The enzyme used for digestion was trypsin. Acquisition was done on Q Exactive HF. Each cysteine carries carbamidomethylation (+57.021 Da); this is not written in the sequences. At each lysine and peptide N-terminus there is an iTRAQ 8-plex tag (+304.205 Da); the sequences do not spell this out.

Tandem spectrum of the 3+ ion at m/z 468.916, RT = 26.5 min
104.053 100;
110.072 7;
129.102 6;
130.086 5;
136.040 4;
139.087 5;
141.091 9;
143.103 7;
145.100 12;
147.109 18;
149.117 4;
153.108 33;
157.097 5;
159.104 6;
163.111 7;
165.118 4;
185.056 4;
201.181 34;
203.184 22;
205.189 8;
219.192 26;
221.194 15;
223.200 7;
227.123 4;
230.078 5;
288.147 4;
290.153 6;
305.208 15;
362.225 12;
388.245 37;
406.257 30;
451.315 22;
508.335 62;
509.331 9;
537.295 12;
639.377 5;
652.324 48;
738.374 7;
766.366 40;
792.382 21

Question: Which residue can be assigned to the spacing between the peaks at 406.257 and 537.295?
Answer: The two peaks differ by 131.038; this matches methionine (M), residue mass 131.040.

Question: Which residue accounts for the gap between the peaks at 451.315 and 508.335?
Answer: The separation is 57.020, consistent with glycine (G) at residue mass 57.021.

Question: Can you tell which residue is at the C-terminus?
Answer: Lysine, i.e. K.

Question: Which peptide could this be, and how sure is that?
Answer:
  TMDNMGK (confidence 99%)

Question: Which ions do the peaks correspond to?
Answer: {"immonium M": 104.053, "y5³⁺": 290.153, "cleaved tag": 305.208, "b1": 406.257, "y1": 451.315, "y2": 508.335, "b2": 537.295, "y3": 639.377, "b3": 652.324, "a4": 738.374, "b4": 766.366}